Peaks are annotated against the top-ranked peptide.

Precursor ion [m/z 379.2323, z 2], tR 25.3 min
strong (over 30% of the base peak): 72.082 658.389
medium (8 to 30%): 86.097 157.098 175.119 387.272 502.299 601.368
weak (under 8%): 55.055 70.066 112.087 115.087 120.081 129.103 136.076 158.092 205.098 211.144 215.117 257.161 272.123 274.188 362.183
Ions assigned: imm. V 72.082; y6+ 658.389; y1+ 175.119; y4+ 502.299; b2+ 157.098; imm. L/I 86.097; y3+ 387.272; y5+ 601.368; a2+ 129.103; y1-NH3+ 158.092; y2+ 274.188; y2-NH3+ 257.161; GVD internal 272.123; imm. R-NH3 112.087
Proposed sequence: VGVDIVR
Reliability: almost certain, 99%
Modifications: none | Chemical formula: C33H60N10O10 | Theoretical neutral mass: 756.4494 Da | Mass error: +0.9 ppm | Bond coverage: 6 of 6 | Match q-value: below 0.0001 | Protein: 4-hydroxy-3-methylbut-2-en-1-yl diphosphate synthase (flavodoxin) (ispG, Q7N706) | Residues: 54-60 | Taxon: Photorhabdus laumondii | Neutral mass: 756.450 Da | Residues the ladder does not order: none

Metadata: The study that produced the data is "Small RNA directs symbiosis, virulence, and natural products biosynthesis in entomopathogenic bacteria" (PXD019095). Organism(s): Photorhabdus laumondii. The proteins were cleaved with trypsin. The instrument in this experiment was Q Exactive.